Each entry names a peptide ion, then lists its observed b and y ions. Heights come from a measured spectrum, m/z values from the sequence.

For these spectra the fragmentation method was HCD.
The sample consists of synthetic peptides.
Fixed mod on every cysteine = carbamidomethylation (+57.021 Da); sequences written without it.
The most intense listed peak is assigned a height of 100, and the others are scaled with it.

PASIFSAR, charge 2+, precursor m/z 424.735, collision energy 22
169.0972; 48 [b(2)]
175.1190; 6 [y(1)]
256.1292; 18 [b(3)]
333.1881; 12 [y(3)]
369.2133; 7 [b(4)]
480.2565; 37 [y(4)]
593.3406; 14 [y(5)]
680.3726; 100 [y(6)]
751.4097; 44 [y(7)]

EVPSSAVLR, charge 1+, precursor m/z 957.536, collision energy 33
175.1190; 100 [y(1)]
229.1183; 7 [b(2)]
288.2030; 15 [y(2)]
387.2714; 9 [y(3)]
458.3085; 11 [y(4)]
545.3406; 9 [y(5)]
571.2722; 39 [b(6)]
632.3726; 3 [y(6)]
670.3406; 29 [b(7)]
729.4254; 38 [y(7)]
783.4247; 6 [b(8)]
828.4938; 89 [y(8)]

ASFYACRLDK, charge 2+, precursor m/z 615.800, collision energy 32
147.1128; 18 [y(1)]
159.0764; 12 [b(2)]
262.1397; 12 [y(2)]
306.1448; 11 [b(3)]
375.2238; 4 [y(3)]
381.7000; 4 [y(6)++]
463.2317; 36 [y(7)++]
469.2082; 4 [b(4)]
531.3250; 8 [y(4)]
536.7659; 53 [y(8)++]
540.2453; 1 [b(5)]
580.2819; 40 [y(9)++]
691.3556; 37 [y(5)]
762.3927; 100 [y(6)]
856.3770; 6 [b(7)]
925.4560; 87 [y(7)]
969.4611; 3 [b(8)]
1072.5244; 24 [y(8)]
1084.4880; 19 [b(9)]
1159.5564; 4 [y(9)]

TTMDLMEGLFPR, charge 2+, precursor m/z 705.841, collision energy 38
175.1190; 10 [y(1)]
203.1026; 52 [b(2)]
272.1717; 44 [y(2)]
419.2401; 29 [y(3)]
449.1701; 31 [b(4)]
532.3242; 8 [y(4)]
562.2542; 6 [b(5)]
589.3456; 100 [y(5)]
718.3882; 74 [y(6)]
849.4287; 97 [y(7)]
962.5128; 61 [y(8)]
1077.5398; 62 [y(9)]
1208.5802; 43 [y(10)]

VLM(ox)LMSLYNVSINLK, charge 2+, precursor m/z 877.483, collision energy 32
147.1128; 15 [y(1)]
213.1598; 32 [b(2)]
260.1969; 13 [y(2)]
360.1952; 90 [b(3)]
374.2398; 40 [y(3)]
473.2792; 30 [b(4)]
487.3239; 22 [y(4)]
574.3559; 58 [y(5)]
604.3197; 12 [b(5)]
641.3472; 4 [y(11)++]
673.4243; 17 [y(6)]
691.3517; 10 [b(6)]
771.4069; 3 [y(13)++]
787.4672; 37 [y(7)]
804.4358; 10 [b(7)]
950.5306; 70 [y(8)]
967.4991; 2 [b(8)]
1063.6146; 31 [y(9)]
1081.5420; 2 [b(9)]
1150.6466; 100 [y(10)]
1180.6105; 5 [b(10)]
1281.6871; 58 [y(11)]
1394.7712; 31 [y(12)]
1541.8066; 5 [y(13)]